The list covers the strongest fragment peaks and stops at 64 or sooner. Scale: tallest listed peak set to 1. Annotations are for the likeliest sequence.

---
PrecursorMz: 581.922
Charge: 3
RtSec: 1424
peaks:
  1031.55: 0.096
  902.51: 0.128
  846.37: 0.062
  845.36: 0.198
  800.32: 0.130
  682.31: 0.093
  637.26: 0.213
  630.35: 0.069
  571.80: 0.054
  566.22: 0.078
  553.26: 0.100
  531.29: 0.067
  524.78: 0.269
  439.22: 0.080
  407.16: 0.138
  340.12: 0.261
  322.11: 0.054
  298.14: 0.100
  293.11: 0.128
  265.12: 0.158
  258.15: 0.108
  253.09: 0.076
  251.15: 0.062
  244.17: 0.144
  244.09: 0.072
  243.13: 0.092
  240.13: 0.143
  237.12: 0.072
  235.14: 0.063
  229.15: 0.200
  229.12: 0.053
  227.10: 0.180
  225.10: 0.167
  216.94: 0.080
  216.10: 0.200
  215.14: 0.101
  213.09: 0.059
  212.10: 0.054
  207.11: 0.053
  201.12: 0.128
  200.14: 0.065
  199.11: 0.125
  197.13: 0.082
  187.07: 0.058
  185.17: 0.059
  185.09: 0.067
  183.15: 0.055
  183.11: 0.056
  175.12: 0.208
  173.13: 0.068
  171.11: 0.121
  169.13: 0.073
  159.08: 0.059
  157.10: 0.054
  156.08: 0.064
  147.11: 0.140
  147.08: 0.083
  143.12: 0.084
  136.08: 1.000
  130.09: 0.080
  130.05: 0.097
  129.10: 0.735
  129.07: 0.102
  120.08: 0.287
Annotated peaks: [(129.10, "y1-H2O"), (130.09, "y1-NH3"), (136.08, "immonium Y"), (147.11, "y1"), (225.10, "b2"), (258.15, "y2-H2O"), (298.14, "int PEA"), (322.11, "b3-H2O"), (340.12, "b3"), (407.16, "int YEN"), (439.22, "y3"), (553.26, "y4"), (566.22, "b5"), (637.26, "b6"), (682.31, "y5"), (800.32, "b7"), (845.36, "y6")]
Putative peptide: SHDPEAYVYENYEK (0.99)
Mods: none
Monoisotopic mass: 1742.7424 Da
Matched intensity: 44%
Bond coverage: 10 of 13
Protein match: FAD/NAD(P)-binding domain-containing protein (AA0117_g1297, A0A177DY12)
Protein positions: 431-444
Neutral mass: 1742.744 Da
Stretches of unproven order: S1-H2, P4-E5, Y12-E13

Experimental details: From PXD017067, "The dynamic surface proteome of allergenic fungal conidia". Sample details: organism: Alternaria alternata; material: resting conidia. Protease for the digest: trypsin. Instrument used: Q Exactive.